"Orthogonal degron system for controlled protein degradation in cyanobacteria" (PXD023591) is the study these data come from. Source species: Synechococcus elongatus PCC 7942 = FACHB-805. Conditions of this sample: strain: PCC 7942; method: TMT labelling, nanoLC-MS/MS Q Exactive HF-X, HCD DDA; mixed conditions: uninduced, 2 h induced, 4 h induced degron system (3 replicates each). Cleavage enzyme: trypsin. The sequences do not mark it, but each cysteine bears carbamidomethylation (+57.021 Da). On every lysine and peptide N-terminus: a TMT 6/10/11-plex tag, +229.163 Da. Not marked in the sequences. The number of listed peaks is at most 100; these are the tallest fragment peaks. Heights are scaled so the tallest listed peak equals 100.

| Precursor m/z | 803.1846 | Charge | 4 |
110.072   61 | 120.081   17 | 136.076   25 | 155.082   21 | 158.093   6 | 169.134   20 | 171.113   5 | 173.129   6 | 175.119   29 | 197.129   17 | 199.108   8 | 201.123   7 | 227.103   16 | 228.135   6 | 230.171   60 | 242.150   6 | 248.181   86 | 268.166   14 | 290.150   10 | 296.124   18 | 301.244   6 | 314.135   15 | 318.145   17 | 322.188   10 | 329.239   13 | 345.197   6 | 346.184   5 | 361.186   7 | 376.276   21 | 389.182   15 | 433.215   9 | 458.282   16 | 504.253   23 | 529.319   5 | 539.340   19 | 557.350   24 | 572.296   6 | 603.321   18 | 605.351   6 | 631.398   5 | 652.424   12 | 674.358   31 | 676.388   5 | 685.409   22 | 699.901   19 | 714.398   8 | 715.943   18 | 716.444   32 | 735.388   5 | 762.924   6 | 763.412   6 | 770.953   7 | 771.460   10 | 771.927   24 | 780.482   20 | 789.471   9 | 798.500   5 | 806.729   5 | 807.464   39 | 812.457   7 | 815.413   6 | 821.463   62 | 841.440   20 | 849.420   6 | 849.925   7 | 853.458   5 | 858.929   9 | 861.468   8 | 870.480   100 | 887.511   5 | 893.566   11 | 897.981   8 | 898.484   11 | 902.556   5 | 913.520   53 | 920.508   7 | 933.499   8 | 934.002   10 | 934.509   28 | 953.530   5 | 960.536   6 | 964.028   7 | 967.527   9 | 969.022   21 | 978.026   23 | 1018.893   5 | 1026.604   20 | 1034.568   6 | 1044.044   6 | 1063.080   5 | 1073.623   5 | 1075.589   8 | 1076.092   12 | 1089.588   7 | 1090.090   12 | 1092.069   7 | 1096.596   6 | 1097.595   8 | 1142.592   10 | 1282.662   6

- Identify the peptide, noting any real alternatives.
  {"VFEALIQRPDGSVPESLGSQPVAVASGGGR": "98%"}

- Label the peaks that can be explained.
  870.480 is y10+; 821.463 is b13++; 230.171 is intact tag; 674.358 is y8+; 175.119 is y1+; 934.509 is b15++; 771.927 is b12++; 978.026 is b16++; 504.253 is y6+; 969.022 is b16-H2O++; 699.901 is b10++; 296.124 is internal PES-H2O; 603.321 is y7+; 120.081 is imm F; 314.135 is internal PES; 268.166 is internal PVA; 329.239 is b1+; 1142.592 is y13+; 771.460 is b5-H2O+; 433.215 is y5+; 789.471 is b5+; 861.468 is b14-NH3++; 1097.595 is b19-H2O++; 812.457 is b13-H2O++; 301.244 is a1+; 763.412 is b12-NH3++; 605.351 is b3+; 158.093 is y1-NH3+; 762.924 is b12-H2O++; 1034.568 is b17++; 242.150 is internal AVA; 1063.080 is b18++; 853.458 is y10-NH3+; 676.388 is b4+; 902.556 is b6+; 346.184 is y4+
Looks chimeric with: GLEQGFVLKPMNCPFHIQIYK (4+, m/z 802.45): 376.276 is y1+; 529.319 is b3+; 539.340 is y2+; 652.424 is y3+; 714.398 is b5+; 780.482 is y4+; 893.566 is y5+; 960.536 is b7+; 1073.623 is b8+